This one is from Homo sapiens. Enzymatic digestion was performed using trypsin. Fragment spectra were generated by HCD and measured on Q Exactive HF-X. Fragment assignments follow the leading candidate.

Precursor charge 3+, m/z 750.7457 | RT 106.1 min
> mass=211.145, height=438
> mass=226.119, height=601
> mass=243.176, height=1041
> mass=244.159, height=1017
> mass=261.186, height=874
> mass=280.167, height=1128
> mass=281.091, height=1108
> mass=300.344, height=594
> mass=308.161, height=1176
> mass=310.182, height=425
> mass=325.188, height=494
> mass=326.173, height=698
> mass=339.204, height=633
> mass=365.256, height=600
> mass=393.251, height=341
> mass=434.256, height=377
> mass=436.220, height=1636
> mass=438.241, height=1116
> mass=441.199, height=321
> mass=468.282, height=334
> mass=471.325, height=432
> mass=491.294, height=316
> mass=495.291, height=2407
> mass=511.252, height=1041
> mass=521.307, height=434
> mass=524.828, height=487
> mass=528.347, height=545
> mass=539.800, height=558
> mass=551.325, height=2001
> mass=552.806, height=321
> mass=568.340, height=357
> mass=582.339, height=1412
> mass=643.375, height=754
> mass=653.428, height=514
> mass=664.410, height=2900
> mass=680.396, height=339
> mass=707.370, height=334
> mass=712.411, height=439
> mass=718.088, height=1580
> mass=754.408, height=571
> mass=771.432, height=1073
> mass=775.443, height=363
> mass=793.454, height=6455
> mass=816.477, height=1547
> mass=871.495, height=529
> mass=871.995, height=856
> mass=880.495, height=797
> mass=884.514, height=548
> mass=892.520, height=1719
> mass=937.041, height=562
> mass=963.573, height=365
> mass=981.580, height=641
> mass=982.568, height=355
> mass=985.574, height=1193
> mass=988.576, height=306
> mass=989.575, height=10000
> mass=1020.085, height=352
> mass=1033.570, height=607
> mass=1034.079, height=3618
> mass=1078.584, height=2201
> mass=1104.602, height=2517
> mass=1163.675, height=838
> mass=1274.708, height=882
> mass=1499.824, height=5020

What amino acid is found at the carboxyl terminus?
Arginine, R.

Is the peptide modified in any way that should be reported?
Yes, as follows: phosphorylation on S2, a SILAC label on K6 and a heavy SILAC label on R19.

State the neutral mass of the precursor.
M = (m/z − 1.00728) × 3 = 2249.215 Da.

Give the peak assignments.
y8	989.58
y6	793.45
y13	1499.82
y5	664.41
y9	1104.60
y8^2	495.29
y4	551.33
y7	892.52
prec-H3PO4^3	718.09
y14^2	816.48
b11-H3PO4^2	582.34
y17^2	985.57
b3-H3PO4	280.17
y3	438.24
b2	281.09
int PQGLD	511.25
y11	1274.71
int QK(+4.03)	261.19
y15-NH3^2	872.00
b11-H3PO4	1163.68
y15^2	880.50
int LDP	326.17
int PIQ	339.20
int PQ	226.12
y16^2	937.04
y15-H2O^2	871.50
b6-H3PO4	653.43
b10-H3PO4^2	524.83
int PI	211.15
b5-H3PO4	521.31
int PIQK(+4.03)	471.33
y2	310.18
y6-H2O	775.44
y18-H3PO4^2	1020.09
b4-H3PO4	393.25
b13-H3PO4^2	680.40
b9-H3PO4^2	468.28
int DPVE	441.20
y9^2	552.81

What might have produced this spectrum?
IS(+79.97)PIQK(+4.03)PQGLDPVEILQER(+6.02), probability 99%

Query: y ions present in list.
y2, y3, y4, y5, y6, y7, y8, y9, y11, y13, y14, y15, y16 and y17.

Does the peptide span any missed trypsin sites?
Missed cleavages: none.